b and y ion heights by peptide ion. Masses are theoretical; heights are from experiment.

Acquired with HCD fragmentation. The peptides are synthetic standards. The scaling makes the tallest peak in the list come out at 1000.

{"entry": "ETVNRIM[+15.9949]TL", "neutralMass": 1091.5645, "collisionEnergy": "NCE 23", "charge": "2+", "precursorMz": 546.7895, "peaks": [[233.150, 1000, "y2"], [763.413, 631, "y6"], [860.429, 585, "b7"], [862.482, 521, "y7"], [380.185, 359, "y3"], [713.394, 302, "b6"], [481.242, 208, "b8^2"], [231.098, 204, "b2"], [132.102, 171, "y1"], [649.370, 155, "y5"], [600.310, 138, "b5"], [430.718, 128, "b7^2"], [493.269, 110, "y4"], [431.744, 96, "y7^2"], [961.477, 82, "b8"], [482.268, 52, "y8^2"], [330.166, 32, "b3"], [963.529, 30, "y8"], [444.209, 23, "b4"]]}

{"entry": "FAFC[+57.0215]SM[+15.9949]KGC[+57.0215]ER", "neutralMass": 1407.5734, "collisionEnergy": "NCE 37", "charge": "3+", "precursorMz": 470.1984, "peaks": [[521.214, 1000, "y4"], [649.309, 517, "y5"], [522.207, 349, "y8^2"], [219.113, 323, "b2"], [175.119, 263, "y1"], [883.376, 185, "y7"], [595.741, 118, "y9^2"], [442.192, 112, "y7^2"], [464.192, 104, "y3"], [631.260, 76, "y10^2"], [796.344, 75, "y6"], [325.158, 68, "y5^2"], [304.162, 53, "y2"], [1043.407, 48, "y8"], [398.676, 47, "y6^2"], [888.374, 8, "b7"], [366.181, 8, "b3"]]}

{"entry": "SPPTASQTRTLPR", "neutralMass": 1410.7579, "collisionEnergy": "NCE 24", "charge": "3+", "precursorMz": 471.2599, "peaks": [[614.344, 1000, "y11^2"], [185.092, 101, "b2"], [565.817, 71, "y10^2"], [515.294, 24, "y9^2"], [479.775, 11, "y8^2"], [570.804, 6, "b11^2"], [662.870, 6, "y12^2"], [282.145, 5, "b3"], [383.193, 2, "b4"], [175.119, 2, "y1"], [272.172, 1, "y2"], [454.230, 1, "b5"], [486.303, 1, "y4"]]}

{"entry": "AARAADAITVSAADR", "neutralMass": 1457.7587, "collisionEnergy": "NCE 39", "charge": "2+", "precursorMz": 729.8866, "peaks": [[175.119, 1000, "y1"], [556.284, 653, "b6"], [903.489, 471, "y9"], [299.183, 221, "b3"], [719.368, 209, "y7"], [1160.591, 199, "y12"], [1089.553, 199, "y11"], [740.405, 182, "b8"], [1018.516, 179, "y10"], [627.321, 178, "b7"], [1284.654, 173, "b14"], [143.081, 160, "b2"], [832.452, 114, "y8"], [841.453, 112, "b9"], [519.252, 101, "y5"], [618.321, 94, "y6"], [421.230, 79, "b9^2"], [432.220, 66, "y4"], [361.183, 55, "y3"], [940.521, 47, "b10"], [290.146, 39, "y2"], [1027.553, 37, "b11"], [658.849, 31, "y13^2"], [370.220, 28, "b4"], [1098.590, 27, "b12"], [441.257, 26, "b5"], [1169.627, 23, "b13"]]}

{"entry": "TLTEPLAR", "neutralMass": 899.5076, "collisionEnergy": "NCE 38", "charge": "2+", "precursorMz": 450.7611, "peaks": [[456.293, 1000, "y4"], [686.383, 937, "y6"], [175.119, 595, "y1"], [215.139, 331, "b2"], [585.336, 225, "y5"], [445.229, 112, "b4"], [228.650, 67, "y4^2"]]}

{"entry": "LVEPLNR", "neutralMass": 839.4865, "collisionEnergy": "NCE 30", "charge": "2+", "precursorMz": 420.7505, "peaks": [[499.299, 1000, "y4"], [628.341, 982, "y5"], [213.160, 495, "b2"], [175.119, 177, "y1"], [727.410, 167, "y6"], [289.162, 143, "y2"], [250.153, 119, "y4^2"], [342.202, 75, "b3"], [402.246, 45, "y3"]]}

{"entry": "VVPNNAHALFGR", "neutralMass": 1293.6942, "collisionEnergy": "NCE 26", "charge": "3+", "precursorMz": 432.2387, "peaks": [[548.786, 1000, "y10^2"], [500.260, 133, "y9^2"], [199.144, 123, "b2"], [563.330, 96, "y5"], [700.389, 91, "y6"], [492.293, 49, "y4"], [379.209, 46, "y3"], [885.469, 44, "y8"], [443.238, 41, "y8^2"], [771.426, 34, "y7"], [350.698, 21, "y6^2"], [232.140, 20, "y2"], [598.320, 17, "y11^2"], [999.512, 16, "y9"], [175.119, 10, "y1"], [386.217, 8, "y7^2"], [246.650, 2, "y4^2"], [282.169, 1, "y5^2"]]}

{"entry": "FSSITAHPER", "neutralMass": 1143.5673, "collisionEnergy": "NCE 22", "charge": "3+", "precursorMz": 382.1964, "peaks": [[499.257, 1000, "y9^2"], [455.741, 877, "y8^2"], [355.683, 295, "y6^2"], [401.214, 287, "y3"], [710.358, 228, "y6"], [235.108, 169, "b2"], [412.225, 160, "y7^2"], [538.273, 156, "y4"], [609.310, 103, "y5"], [269.640, 63, "y4^2"], [305.159, 45, "y5^2"], [175.119, 32, "y1"], [823.442, 16, "y7"], [304.162, 9, "y2"], [372.687, 8, "b7^2"], [322.140, 4, "b3"]]}

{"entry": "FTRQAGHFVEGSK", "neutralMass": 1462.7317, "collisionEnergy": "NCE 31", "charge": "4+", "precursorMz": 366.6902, "peaks": [[399.704, 1000, "b7^2"], [147.113, 635, "y1"], [420.209, 604, "y4"], [402.206, 586, "y7^2"], [439.562, 537, "y12^3"], [291.166, 531, "y3"], [519.277, 493, "y5"], [666.346, 433, "y6"], [661.342, 270, "b6"], [798.401, 175, "b7"], [234.145, 155, "y2"], [473.238, 148, "b8^2"], [405.879, 122, "y11^3"], [608.315, 111, "y11^2"], [466.235, 66, "y9^2"]]}

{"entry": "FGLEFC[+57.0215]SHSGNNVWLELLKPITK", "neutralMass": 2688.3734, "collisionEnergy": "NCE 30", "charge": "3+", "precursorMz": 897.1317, "peaks": [[458.297, 1000, "y4"], [941.603, 604, "y8"], [1240.766, 422, "y10"], [1054.687, 418, "y9"], [586.392, 415, "y5"], [675.780, 348, "b12^2"], [725.314, 333, "b13^2"], [699.476, 326, "y6"], [1449.622, 298, "b13"], [1221.617, 263, "b21^2"], [248.160, 242, "y2"], [812.560, 236, "y7"], [205.097, 208, "b2"], [318.181, 205, "b3"], [1048.552, 198, "y18^2"], [1122.086, 165, "y19^2"], [147.113, 151, "y1"], [447.224, 144, "b4"], [818.354, 132, "b14^2"], [1350.553, 128, "b12"], [620.887, 117, "y10^2"], [874.896, 95, "b15^2"], [471.305, 77, "y8^2"], [527.847, 70, "y9^2"]]}

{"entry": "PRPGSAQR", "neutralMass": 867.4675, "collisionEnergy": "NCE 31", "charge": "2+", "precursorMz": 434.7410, "peaks": [[615.321, 1000, "y6"], [254.161, 621, "b2"], [175.119, 329, "y1"], [694.363, 168, "b7"], [386.215, 94, "y7^2"], [518.268, 61, "y5"], [566.305, 57, "b6"], [308.164, 50, "y6^2"], [347.685, 42, "b7^2"]]}

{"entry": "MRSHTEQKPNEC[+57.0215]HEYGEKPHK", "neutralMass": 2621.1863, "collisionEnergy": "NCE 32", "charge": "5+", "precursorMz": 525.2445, "peaks": [[512.240, 1000, "b4"], [588.923, 948, "b14^3"], [381.224, 922, "y3"], [545.909, 828, "b13^3"], [695.383, 824, "y6"], [429.727, 563, "y7^2"], [147.113, 537, "y1"], [858.447, 473, "y7"], [435.698, 450, "b7^2"], [256.624, 432, "b4^2"], [371.669, 389, "b6^2"], [742.330, 345, "b6"], [749.830, 338, "b12^2"], [812.862, 337, "y13^2"], [499.745, 328, "b8^2"], [307.147, 300, "b5^2"], [704.325, 285, "y17^3"], [509.319, 222, "y4"], [562.778, 219, "y9^2"], [870.389, 212, "b7"], [643.277, 211, "b15^3"], [494.248, 207, "y8^2"], [705.299, 198, "b17^3"], [613.287, 190, "b5"], [284.172, 187, "y2"], [542.244, 155, "y13^3"], [818.359, 146, "b13^2"], [707.314, 140, "y11^2"], [348.195, 130, "y6^2"], [987.489, 129, "y8"], [669.815, 110, "b11^2"], [998.484, 108, "b8"], [642.793, 100, "y10^2"], [638.362, 97, "y5"], [764.336, 97, "y12^2"], [375.181, 92, "b3"], [446.879, 89, "b11^3"], [662.284, 81, "b16^3"], [428.865, 79, "y10^3"], [255.163, 63, "y4^2"]]}

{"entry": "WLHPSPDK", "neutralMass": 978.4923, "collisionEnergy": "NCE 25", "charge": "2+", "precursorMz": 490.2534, "peaks": [[543.277, 1000, "y5"], [340.672, 779, "y6^2"], [437.230, 751, "b3"], [680.336, 701, "y6"], [359.193, 200, "y3"], [300.171, 198, "b2"], [147.113, 148, "y1"], [833.394, 143, "b7"], [446.225, 141, "y4"], [793.420, 123, "y7"], [397.214, 71, "y7^2"], [621.314, 34, "b5"], [262.140, 27, "y2"], [417.201, 7, "b7^2"], [718.367, 6, "b6"]]}